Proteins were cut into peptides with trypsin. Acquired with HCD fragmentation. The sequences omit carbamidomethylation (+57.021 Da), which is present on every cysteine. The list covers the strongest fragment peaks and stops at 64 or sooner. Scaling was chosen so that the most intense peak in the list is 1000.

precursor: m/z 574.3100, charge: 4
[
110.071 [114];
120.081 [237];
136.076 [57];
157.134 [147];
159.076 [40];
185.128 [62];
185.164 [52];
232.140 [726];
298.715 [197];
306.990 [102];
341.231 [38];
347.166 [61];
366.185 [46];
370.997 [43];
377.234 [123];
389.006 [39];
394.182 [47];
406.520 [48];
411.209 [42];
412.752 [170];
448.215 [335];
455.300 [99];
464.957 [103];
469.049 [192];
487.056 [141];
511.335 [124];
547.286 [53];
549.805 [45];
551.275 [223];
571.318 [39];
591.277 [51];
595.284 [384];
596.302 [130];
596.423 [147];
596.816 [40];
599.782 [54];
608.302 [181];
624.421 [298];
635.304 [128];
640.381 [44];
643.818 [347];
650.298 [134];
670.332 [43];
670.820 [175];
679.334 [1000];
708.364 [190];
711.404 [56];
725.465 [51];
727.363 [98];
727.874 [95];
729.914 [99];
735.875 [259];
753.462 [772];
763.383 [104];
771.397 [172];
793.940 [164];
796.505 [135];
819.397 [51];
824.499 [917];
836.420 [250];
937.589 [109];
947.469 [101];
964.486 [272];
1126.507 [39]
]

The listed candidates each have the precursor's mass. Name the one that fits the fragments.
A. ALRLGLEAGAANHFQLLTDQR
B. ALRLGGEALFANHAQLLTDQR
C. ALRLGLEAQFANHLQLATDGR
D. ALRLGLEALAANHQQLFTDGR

The peptide is ALRLGLEALAANHQQLFTDGR (D). Match counts for b and y ions: 10 for A, 3 for B, 13 for C and 24 for D.

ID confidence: highly likely, 90%
Peak annotations: y2 (232.14) | y3 (347.17) | y4 (448.22) | y5 (595.28) | y6 (708.36) | y7 (836.42) | y8 (964.49) | y9^2 (551.28) | y10^2 (608.30) | y11^2 (643.82) | y12^2 (679.33) | y13^2 (735.88) | y14^2 (771.40) | b2 (185.13) | b3 (341.23) | b5 (511.34) | b6 (624.42) | b7 (753.46) | b7^2 (377.23) | b8 (824.50) | b8^2 (412.75) | b9 (937.59) | b14^2 (729.91) | b15^2 (793.94) | y7-NH3 (819.40) | y8-NH3 (947.47) | y10-NH3^2 (599.78) | y11-NH3^2 (635.30) | y12-H2O^2 (670.33) | y12-NH3^2 (670.82) | y13-NH3^2 (727.36) | a2 (157.13) | a6 (596.42) | a7 (725.47) | a8 (796.51) | internal HQQ (394.18) | imm(H) (110.07) | imm(F) (120.08)